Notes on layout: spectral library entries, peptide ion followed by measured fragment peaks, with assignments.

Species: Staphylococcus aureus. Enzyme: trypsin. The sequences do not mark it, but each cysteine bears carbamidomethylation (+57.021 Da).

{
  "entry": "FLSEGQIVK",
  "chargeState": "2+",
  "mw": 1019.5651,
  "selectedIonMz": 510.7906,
  "mz_values": [873.496, 851.463, 844.405, 843.402, 834.436, 779.433, 776.401, 760.421, 688.400, 687.422, 574.343, 573.337, 544.344, 515.247, 487.324, 474.268, 457.253, 427.194, 416.214, 402.163, 374.240, 365.146, 357.212, 345.224, 343.161, 315.166, 299.171, 278.114, 261.157, 257.161, 246.181, 244.130, 240.135, 235.144, 233.165, 230.150, 229.119, 217.137, 217.082, 201.124, 200.139, 197.129, 186.087, 175.119, 173.129, 172.071, 171.113, 158.092, 147.113, 143.118, 136.076, 130.086, 129.103, 120.081, 102.055, 101.071, 97.717, 92.017, 87.056, 86.097, 84.081, 84.045, 74.061, 72.082],
  "intensity_values": [269, 1545, 552, 507, 292, 679, 266, 2434, 1057, 380, 2678, 1995, 630, 370, 453, 2551, 263, 498, 491, 626, 989, 516, 255, 1072, 320, 316, 265, 602, 1697, 401, 300, 309, 389, 269, 4280, 367, 278, 360, 267, 719, 344, 260, 302, 2042, 478, 256, 1692, 378, 1136, 6089, 3462, 492, 3032, 6138, 478, 326, 311, 256, 676, 10000, 1464, 471, 727, 5210],
  "annotation": ["y8", "", "", "", "", "", "", "y7", "", "", "", "", "y5", "", "y4", "", "", "", "", "int(SEGQ)", "", "", "", "", "", "", "int(GQI)", "", "b2", "", "y2", "", "", "", "a2", "", "", "", "int(SE)", "int(LS)", "", "", "int(GQ)", "", "int(LS-CO)", "", "", "int(GQ-CO)", "y1", "", "", "y1-NH3", "y1-H2O", "imm(F)", "imm(E)", "imm(Q)", "", "", "", "imm(L/I)", "imm(K-NH3)", "imm(E-H2O)", "", "imm(V)"]
}
Estimated probability: 0.90
Alternative assignments: FLSEGIQVK (0.05)

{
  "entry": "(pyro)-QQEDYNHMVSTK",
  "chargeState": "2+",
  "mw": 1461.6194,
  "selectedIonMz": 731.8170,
  "mz_values": [1243.450, 1197.447, 1156.803, 1128.429, 1111.415, 1094.490, 1030.364, 1029.374, 979.449, 941.539, 898.330, 816.402, 723.307, 722.818, 702.360, 653.326, 647.229, 617.310, 603.259, 596.794, 565.301, 547.753, 497.690, 484.167, 471.268, 434.259, 425.985, 385.010, 369.141, 359.797, 352.703, 344.979, 335.193, 263.436, 248.161, 247.784, 246.082, 240.098, 216.087, 212.103, 210.026, 204.135, 186.988, 178.053, 176.020, 174.719, 165.032, 147.113, 136.076, 136.062, 130.086, 129.102, 129.066, 112.051, 110.072, 103.623],
  "intensity_values": [1255, 2353, 1212, 3195, 1468, 2447, 1375, 2660, 1719, 4525, 4525, 3820, 4395, 1395, 3435, 1448, 1423, 1315, 1771, 1233, 3192, 2927, 1087, 2833, 1339, 3765, 1261, 1171, 2138, 1201, 1014, 961, 10000, 1121, 4398, 1060, 1419, 8195, 1083, 1321, 2448, 1134, 969, 5469, 1184, 886, 953, 7005, 1274, 3587, 4027, 5799, 2091, 2775, 1225, 966],
  "annotation": ["", "b10-H2O", "", "b9", "b9-NH3", "y9", "", "b8", "", "", "b7", "y7", "precursor-NH3++", "precursor-H2O++", "y6", "", "b5", "", "y10-H2O++", "", "y5", "y9++", "", "b4", "", "y4", "", "", "b3", "", "", "", "y3", "", "y2", "", "", "b2", "", "a2", "", "", "", "", "", "", "", "y1", "imm(Y)", "", "y1-NH3", "y1-H2O", "", "", "imm(H)", ""]
}
Estimated probability: 0.99

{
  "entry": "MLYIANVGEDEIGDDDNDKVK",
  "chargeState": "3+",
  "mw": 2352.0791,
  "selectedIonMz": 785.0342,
  "mz_values": [2119.716, 1647.746, 1548.665, 1491.646, 1362.602, 1247.578, 1229.549, 1118.530, 1054.989, 1046.485, 1008.014, 1005.446, 987.443, 986.543, 973.450, 948.435, 916.916, 881.391, 872.890, 833.397, 824.368, 775.863, 774.836, 718.381, 659.377, 603.347, 561.304, 559.770, 493.286, 449.234, 408.196, 401.166, 374.275, 370.244, 363.173, 348.192, 346.032, 299.171, 277.154, 269.089, 249.160, 245.132, 245.079, 219.448, 219.134, 217.137, 210.026, 186.123, 186.087, 185.128, 172.115],
  "intensity_values": [415, 480, 2961, 579, 1404, 896, 398, 2261, 1117, 393, 406, 6074, 479, 497, 1115, 881, 2349, 1132, 391, 1203, 742, 597, 1514, 409, 691, 734, 815, 332, 461, 375, 3491, 327, 1019, 389, 555, 676, 323, 721, 1796, 696, 3792, 5625, 641, 309, 352, 10000, 422, 808, 1075, 397, 2769],
  "annotation": ["", "y15", "y14", "y13", "y12", "y11", "y11-H2O", "y10", "y19++", "y19-NH3++", "", "y9", "y9-H2O", "", "y18++", "y8", "y17++", "y16++", "y16-NH3++", "y7", "y15++", "", "y14++", "y6", "", "y5", "", "y10++", "", "", "b3", "int(VGED)", "y3", "", "", "int(YIA)", "", "int(IAN)", "int(LY)", "", "int(LY-CO)", "b2", "int(ED)", "", "", "a2", "", "", "int(AN)", "int(IA)", ""]
}
Estimated probability: 0.99

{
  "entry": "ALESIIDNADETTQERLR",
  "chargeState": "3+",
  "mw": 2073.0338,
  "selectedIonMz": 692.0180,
  "mz_values": [1430.629, 1130.536, 1082.528, 1032.550, 1015.519, 1002.000, 983.457, 945.465, 936.461, 890.476, 880.944, 871.927, 852.458, 837.426, 793.422, 788.411, 786.379, 780.885, 772.376, 771.881, 724.343, 715.832, 678.392, 666.829, 658.319, 609.807, 574.291, 533.778, 528.277, 516.777, 496.277, 486.291, 468.283, 457.241, 452.257, 451.714, 445.742, 444.305, 401.204, 383.192, 367.233, 344.156, 340.154, 330.167, 324.145, 314.171, 312.155, 302.136, 300.156, 294.145, 288.203, 243.134, 243.109, 217.082, 215.139, 210.025, 201.124, 199.071, 185.128, 175.119, 173.129, 173.092, 157.134, 156.076],
  "intensity_values": [206, 381, 208, 452, 297, 252, 667, 6211, 1812, 1312, 6758, 316, 208, 2700, 233, 227, 234, 10000, 505, 247, 4695, 381, 325, 4871, 293, 438, 430, 203, 370, 1838, 685, 383, 274, 214, 303, 303, 378, 448, 776, 1516, 307, 452, 253, 468, 349, 736, 999, 362, 232, 228, 203, 372, 446, 429, 397, 330, 294, 544, 4514, 810, 247, 316, 6636, 869],
  "annotation": ["", "y9-NH3", "", "y8", "y8-NH3", "y17++", "", "y16++", "y16-H2O++", "", "y15++", "", "", "y14++", "", "", "", "y13++", "y13-NH3++", "y13-H2O++", "y12++", "y12-NH3++", "", "y11++", "y11-NH3++", "y10++", "y9++", "", "", "y8++", "b5-H2O", "", "", "", "y7++", "", "", "y3", "b4", "b4-H2O", "", "", "", "int(LES)", "", "b3", "int(LES-H2O)", "", "", "", "y2", "int(LE)", "", "int(ES)", "int(LE-CO)", "", "int(SI)", "int(ES-H2O)", "b2", "y1", "int(SI-CO)", "", "a2", ""]
}
Estimated probability: 0.99